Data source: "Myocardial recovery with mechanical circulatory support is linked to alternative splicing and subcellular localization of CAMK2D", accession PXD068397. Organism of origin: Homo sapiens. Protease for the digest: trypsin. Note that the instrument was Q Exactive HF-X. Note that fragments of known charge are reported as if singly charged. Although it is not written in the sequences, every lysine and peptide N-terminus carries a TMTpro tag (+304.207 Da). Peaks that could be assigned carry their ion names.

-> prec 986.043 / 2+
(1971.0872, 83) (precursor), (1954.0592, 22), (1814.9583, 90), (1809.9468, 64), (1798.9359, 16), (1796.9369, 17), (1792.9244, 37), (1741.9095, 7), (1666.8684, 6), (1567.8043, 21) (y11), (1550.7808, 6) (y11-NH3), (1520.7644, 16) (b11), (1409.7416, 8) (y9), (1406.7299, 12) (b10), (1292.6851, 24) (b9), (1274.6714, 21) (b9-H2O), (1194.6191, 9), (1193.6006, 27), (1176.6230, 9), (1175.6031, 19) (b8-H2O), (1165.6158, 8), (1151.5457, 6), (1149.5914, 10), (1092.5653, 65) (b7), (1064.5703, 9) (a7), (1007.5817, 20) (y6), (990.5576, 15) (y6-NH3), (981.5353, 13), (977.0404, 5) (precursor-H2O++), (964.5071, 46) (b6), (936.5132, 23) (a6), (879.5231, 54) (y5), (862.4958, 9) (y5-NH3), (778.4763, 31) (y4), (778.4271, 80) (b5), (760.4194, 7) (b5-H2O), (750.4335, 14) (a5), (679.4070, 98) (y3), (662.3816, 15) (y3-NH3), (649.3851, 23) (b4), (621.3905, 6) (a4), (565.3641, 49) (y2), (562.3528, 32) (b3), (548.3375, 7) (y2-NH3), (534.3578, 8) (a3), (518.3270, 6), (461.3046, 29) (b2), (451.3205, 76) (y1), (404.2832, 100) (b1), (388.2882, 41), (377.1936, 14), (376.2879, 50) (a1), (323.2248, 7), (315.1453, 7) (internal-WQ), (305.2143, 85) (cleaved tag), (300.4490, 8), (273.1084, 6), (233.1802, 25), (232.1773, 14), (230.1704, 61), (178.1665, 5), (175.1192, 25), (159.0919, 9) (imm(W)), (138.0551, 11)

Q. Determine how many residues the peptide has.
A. The peptide is 12 residues long.

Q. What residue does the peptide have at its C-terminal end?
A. Lysine, K.

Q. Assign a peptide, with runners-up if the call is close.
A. VGTSEWQTVNNK, probability 99%

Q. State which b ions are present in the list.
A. b1, b2, b3, b4, b5, b6, b7, b9, b10 and b11.

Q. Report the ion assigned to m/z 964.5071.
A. Identity of m/z 964.5071: b6 - the first 6 residues (VGTSEW), charge 1+.

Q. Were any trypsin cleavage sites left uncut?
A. Missed sites: 0.